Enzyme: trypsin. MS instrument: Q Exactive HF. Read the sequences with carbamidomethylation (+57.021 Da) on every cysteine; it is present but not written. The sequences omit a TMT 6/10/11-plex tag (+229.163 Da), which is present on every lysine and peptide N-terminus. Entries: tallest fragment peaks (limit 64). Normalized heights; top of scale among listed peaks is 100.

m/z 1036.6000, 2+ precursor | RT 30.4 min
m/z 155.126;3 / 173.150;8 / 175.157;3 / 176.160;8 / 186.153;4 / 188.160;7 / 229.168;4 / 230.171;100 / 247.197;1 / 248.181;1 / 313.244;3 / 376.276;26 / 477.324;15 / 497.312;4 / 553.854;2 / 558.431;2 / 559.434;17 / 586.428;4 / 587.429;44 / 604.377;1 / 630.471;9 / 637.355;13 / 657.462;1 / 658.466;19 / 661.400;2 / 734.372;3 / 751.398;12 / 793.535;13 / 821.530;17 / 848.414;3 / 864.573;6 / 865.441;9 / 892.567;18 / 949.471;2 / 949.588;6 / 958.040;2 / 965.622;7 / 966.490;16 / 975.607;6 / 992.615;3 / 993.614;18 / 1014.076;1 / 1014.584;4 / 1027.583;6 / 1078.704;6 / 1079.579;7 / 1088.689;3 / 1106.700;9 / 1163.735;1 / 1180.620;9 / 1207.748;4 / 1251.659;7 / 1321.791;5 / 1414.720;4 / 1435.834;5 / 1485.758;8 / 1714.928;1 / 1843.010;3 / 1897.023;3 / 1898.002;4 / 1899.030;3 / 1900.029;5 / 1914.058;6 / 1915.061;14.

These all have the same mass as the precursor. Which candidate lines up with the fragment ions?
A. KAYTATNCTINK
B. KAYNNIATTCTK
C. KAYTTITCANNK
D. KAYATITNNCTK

D
The number of matched b and y ions is 9 for A, 10 for B, 7 for C and 23 for D.

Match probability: 0.99
Peaks accounted for: y1 (376.28), y2 (477.32), y3 (637.36), y4 (751.40), y5 (865.44), y6 (966.49), y7 (1079.58), y8 (1180.62), y9 (1251.66), y10 (1414.72), y11 (1485.76), b1 (587.43), b2 (658.47), b3 (821.53), b4 (892.57), b5 (993.61), b6 (1106.70), b6++ (553.85), b7 (1207.75), b7++ (604.38), b8 (1321.79), b8++ (661.40), b9 (1435.83), y4-NH3 (734.37), y5-NH3 (848.41), y6-NH3 (949.47), b5-H2O (975.61), b6-H2O (1088.69), a1 (559.43), a2 (630.47), a3 (793.54), a4 (864.57), a5 (965.62), a6 (1078.70), p-H2O++ (1027.58), cleaved tag (230.17)